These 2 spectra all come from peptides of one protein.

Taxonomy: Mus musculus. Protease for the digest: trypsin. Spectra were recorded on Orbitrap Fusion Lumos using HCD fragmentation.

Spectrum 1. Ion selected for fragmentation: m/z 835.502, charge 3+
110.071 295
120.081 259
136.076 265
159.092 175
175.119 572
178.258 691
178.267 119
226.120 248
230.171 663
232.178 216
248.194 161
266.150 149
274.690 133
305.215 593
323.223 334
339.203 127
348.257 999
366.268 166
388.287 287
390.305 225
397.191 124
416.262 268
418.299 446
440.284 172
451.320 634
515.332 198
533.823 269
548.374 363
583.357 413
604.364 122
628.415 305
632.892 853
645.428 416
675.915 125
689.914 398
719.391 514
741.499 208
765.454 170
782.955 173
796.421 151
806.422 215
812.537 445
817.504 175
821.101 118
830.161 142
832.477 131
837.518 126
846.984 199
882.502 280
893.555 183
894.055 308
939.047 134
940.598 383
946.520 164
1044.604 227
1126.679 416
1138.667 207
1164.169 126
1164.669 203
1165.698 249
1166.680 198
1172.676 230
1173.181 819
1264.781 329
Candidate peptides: {"(tmtpro)-LGEDLNK(tmtpro)WQALLVQIR": "99%"}
Ions assigned: 175.119 = y1, 416.262 = y3, 515.332 = y4, 628.415 = y5, 741.499 = y6, 812.537 = y7, 940.598 = y8, 1126.679 = y9, 893.555 = y12^2, 418.299 = b1, 604.364 = b3, 719.391 = b4, 832.477 = b5, 946.520 = b6, 689.914 = b7^2, 782.955 = b8^2, 846.984 = b9^2, 882.502 = b10^2, 939.047 = b11^2, 1165.698 = b15^2, 390.305 = a1, 159.092 = W immonium, 305.215 = tag ion, 894.055 = y12^2 isotope

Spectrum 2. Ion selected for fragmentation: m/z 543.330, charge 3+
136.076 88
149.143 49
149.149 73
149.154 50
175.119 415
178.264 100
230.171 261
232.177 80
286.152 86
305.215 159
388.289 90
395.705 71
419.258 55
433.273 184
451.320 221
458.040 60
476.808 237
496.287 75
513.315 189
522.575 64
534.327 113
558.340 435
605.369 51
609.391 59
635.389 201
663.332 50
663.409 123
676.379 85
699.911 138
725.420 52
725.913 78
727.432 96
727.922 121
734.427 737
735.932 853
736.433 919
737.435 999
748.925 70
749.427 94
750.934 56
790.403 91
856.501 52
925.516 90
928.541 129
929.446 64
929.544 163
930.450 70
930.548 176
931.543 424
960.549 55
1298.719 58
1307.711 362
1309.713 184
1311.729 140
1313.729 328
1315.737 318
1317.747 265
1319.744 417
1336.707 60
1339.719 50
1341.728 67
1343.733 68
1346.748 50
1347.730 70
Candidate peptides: {"(tmtpro)-NTK(tmtpro)YPIQR": "99%"}
Ions assigned: 175.119 = y1, 513.315 = y4, 676.379 = y5, 605.369 = y7^2, 419.258 = b1, 476.808 = b3^2, 558.340 = b4^2, 663.409 = b6^2, 727.432 = b7^2, 286.152 = y2-NH3, 496.287 = y4-NH3, 136.076 = Y immonium, 305.215 = tag ion

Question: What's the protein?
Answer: Cytoplasmic dynein 1 heavy chain 1 (Dync1h1, Q9JHU4).